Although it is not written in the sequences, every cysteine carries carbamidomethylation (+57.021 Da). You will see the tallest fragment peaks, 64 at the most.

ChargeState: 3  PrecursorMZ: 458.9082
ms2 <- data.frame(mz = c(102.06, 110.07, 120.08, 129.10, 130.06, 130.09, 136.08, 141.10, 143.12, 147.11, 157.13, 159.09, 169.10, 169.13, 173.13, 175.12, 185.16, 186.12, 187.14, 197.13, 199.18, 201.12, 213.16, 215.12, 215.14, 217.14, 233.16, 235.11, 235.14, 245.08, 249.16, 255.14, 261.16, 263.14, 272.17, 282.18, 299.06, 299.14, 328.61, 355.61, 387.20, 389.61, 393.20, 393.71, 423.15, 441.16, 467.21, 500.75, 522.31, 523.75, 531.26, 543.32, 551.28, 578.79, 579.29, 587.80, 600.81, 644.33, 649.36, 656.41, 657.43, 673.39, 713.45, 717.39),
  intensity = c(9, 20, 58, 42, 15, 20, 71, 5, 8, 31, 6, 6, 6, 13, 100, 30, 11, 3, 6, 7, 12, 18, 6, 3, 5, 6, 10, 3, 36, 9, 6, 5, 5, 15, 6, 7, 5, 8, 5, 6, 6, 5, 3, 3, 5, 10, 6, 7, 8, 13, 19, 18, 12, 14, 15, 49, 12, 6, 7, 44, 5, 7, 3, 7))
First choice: SIIFEAPHPVVK, carrying a calcium ion in place of two protons (+37.947 Da) at an undetermined site (highly likely, 90%)
Protein's organism: Nasonia vitripennis
Matched peaks: 173.13 = y3 2+ | 120.08 = imm. F | 587.80 = y10 2+ | 129.10 = y1-H2O | 147.11 = y1 | 110.07 = imm. H | 130.09 = y1-NH3 | 531.26 = y9 2+ | 201.12 = b2 | 579.29 = y10-H2O 2+ 13C | 578.79 = y10-H2O 2+ | 467.21 = b8 2+ | 644.33 = y11 2+

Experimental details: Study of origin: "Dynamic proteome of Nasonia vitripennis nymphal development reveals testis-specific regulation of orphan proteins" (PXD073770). The sample material stems from Nasonia vitripennis. Proteolysis: trypsin. MS used: Q Exactive HF.